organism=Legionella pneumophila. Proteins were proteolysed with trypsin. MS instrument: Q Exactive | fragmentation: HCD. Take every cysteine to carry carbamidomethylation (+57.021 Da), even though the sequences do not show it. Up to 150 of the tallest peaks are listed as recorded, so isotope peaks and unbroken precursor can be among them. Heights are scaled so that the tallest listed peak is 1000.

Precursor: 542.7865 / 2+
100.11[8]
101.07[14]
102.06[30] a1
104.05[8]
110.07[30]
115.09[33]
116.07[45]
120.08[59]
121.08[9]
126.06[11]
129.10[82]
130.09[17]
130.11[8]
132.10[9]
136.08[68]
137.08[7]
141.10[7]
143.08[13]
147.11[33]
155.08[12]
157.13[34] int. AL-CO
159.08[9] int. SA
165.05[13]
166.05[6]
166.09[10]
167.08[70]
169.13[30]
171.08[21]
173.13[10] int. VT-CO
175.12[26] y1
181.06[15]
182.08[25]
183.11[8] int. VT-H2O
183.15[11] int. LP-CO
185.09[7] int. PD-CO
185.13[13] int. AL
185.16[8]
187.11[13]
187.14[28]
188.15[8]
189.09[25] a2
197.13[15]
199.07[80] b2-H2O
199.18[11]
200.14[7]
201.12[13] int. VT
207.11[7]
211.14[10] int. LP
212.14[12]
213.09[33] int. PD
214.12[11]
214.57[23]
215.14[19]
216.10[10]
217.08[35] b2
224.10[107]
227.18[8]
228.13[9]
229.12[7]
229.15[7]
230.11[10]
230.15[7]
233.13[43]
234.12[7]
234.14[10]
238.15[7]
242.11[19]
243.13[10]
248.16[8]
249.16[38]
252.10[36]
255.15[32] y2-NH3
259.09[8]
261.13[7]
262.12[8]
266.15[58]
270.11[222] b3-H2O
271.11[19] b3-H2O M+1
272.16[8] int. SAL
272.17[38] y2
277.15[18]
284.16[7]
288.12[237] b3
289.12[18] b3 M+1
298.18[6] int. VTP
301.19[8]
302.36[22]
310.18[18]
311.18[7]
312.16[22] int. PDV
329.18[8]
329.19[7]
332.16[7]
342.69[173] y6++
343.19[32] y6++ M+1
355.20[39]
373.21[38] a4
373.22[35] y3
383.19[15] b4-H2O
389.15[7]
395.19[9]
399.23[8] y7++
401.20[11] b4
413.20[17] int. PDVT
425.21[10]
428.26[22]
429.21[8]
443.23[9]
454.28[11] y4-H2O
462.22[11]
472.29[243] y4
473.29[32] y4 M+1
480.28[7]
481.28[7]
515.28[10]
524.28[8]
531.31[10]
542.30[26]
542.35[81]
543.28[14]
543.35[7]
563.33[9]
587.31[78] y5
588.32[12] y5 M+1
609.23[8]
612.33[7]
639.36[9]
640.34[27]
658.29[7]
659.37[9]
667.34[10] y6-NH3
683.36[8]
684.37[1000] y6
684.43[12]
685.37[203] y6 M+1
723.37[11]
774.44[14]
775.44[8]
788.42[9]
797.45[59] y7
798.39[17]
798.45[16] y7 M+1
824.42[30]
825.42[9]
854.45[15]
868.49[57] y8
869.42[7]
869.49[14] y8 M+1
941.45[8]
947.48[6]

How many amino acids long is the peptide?
Number of residues: 10.

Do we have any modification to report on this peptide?
Modifications to report: none.

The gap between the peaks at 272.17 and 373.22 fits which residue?
The difference is 101.05, which corresponds to threonine (T), residue mass 101.05.

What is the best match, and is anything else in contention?
ESALPDVTPR
Match probability: 0.99

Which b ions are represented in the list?
b2, b3 and b4.

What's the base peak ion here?
The signal at m/z 684.37 is annotated y6: the last 6 residues (PDVTPR), charge 1+.

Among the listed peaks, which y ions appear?
y1, y2, y3, y4, y5, y6, y7 and y8.